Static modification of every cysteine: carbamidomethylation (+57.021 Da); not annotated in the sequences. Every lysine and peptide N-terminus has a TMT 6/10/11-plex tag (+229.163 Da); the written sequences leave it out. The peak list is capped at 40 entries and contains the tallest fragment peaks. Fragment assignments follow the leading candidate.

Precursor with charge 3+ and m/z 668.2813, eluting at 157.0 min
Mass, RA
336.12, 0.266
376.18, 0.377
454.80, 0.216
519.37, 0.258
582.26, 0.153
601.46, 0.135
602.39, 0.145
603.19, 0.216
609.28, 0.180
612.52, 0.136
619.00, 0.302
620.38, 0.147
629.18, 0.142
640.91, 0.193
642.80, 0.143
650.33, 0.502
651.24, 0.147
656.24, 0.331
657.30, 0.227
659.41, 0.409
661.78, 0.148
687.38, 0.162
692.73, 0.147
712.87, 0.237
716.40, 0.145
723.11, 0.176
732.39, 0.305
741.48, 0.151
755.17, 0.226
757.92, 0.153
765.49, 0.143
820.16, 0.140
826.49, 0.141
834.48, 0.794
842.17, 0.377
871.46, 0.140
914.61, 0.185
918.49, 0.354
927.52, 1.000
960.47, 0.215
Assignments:
m/z 336.12: y(2) +WM
m/z 723.11: y(6)
m/z 519.37: b(7)^2+
m/z 640.91: b(9)^2+ +QD
m/z 712.87: b(11)^2+ +GS
m/z 741.48: b(12)^2+ +G
m/z 834.48: b(13)^2+ +W
m/z 927.52: b(14)^2+ +W
m/z 659.41: b(4)-H2O
m/z 732.39: b(12)-H2O^2+
m/z 918.49: b(14)-H2O^2+
Call: FEGNCAEQDGSGWWM 60%; else none of these 40%
Precursor neutral mass: 2001.822 Da

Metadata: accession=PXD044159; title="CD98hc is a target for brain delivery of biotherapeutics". The material is from Homo sapiens. The peptides come from proteins digested with trypsin. Data were collected with CID fragmentation on Orbitrap Fusion. Fragment tolerance: 0.5 m/z.